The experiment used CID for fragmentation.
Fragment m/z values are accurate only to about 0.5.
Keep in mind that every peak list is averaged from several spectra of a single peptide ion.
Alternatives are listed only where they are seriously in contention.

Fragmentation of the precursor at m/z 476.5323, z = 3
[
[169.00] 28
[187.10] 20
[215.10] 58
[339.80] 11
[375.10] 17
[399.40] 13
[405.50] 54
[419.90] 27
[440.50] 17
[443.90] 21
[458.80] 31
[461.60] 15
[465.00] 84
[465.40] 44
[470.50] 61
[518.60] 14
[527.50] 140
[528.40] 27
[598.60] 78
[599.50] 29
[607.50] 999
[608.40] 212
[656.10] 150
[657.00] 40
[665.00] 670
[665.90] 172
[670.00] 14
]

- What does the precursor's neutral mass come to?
  That works out to 1426.575 Da: (m/z − 1.00728) × 3.

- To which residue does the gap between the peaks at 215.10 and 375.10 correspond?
  Peak-to-peak difference 160.00; matches cysteine (C) with carbamidomethylation, residue mass 160.03.

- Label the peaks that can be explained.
  419.90 (y6 2+) | 527.50 (y8 2+ +NT) | 607.50 (y9 2+ +C[+57.0215]) | 665.00 (y10 2+ +D) | 215.10 (b2 +VD) | 375.10 (b3 +C[+57.0215]) | 187.10 (a2) | 656.10 (y10-H2O 2+ or y10-NH3 2+)

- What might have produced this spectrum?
  VDC[+57.0215]NTC[+57.0215]TC[+57.0215]NKR (prob. 99%)

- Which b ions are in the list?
  b2 and b3.

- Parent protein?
  Mucin-5B (MUC5B, Q98UI9), residues 842 to 852.

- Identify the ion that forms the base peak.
  Peak m/z 607.50 -> y9 2+: the last 9 residues (CNTCTCNKR), charge 2+.

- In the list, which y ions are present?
  y6, y8, y9 and y10.